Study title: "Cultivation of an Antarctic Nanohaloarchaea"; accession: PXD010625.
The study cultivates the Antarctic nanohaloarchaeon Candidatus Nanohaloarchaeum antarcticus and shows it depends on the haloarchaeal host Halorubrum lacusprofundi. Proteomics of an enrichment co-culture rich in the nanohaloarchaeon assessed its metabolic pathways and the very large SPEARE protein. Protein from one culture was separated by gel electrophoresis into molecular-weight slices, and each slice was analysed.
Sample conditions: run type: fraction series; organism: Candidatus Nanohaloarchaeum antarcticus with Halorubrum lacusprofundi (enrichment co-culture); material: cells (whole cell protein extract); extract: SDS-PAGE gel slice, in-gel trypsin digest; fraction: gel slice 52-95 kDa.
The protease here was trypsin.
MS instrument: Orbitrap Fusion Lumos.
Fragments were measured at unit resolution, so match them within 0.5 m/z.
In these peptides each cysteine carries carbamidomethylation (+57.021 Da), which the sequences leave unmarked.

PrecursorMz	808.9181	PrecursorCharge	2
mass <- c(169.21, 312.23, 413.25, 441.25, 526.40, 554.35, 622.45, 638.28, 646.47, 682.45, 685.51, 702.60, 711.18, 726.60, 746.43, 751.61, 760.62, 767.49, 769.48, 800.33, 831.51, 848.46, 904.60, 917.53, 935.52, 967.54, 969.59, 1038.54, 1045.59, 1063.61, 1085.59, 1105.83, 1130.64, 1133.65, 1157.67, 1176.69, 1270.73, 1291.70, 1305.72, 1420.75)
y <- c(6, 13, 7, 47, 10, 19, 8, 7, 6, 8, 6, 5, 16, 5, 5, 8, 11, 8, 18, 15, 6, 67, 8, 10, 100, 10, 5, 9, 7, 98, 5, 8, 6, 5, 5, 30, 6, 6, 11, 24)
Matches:
1. PVDEIKSPESNFVR (99%)
PTMs: none
Molecular formula: C71H113N19O24
Calculated monoisotopic mass: 1615.8206 Da
Explained intensity: 82%
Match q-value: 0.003
Observed mass: 1615.822 Da
Specificity: one end was not made by the enzyme
Residues the ladder does not order: P8-E9, S10-R14
Fragment ions: y(8)+ 935.52 | y(9)+ 1063.61 | y(7)+ 848.46 | b(4)+ 441.25 | y(10)+ 1176.69 | y(12)+ 1420.75 | b(5)+ 554.35 | b(7)+ 769.48 | y(12)++ 711.18 | b(3)+ 312.23 | y(11)+ 1305.72 | y(13)++ 760.62 | a(5)+ 526.40 | y(8)-H2O+ 917.53 | a(9)+ 967.54 | y(13)-H2O++ or y(6)+ 751.61 | y(5)+ 622.45 | b(6)+ 682.45 | y(9)-H2O+ 1045.59 | a(4)+ 413.25 | a(2)+ 169.21 | y(7)-NH3+ 831.51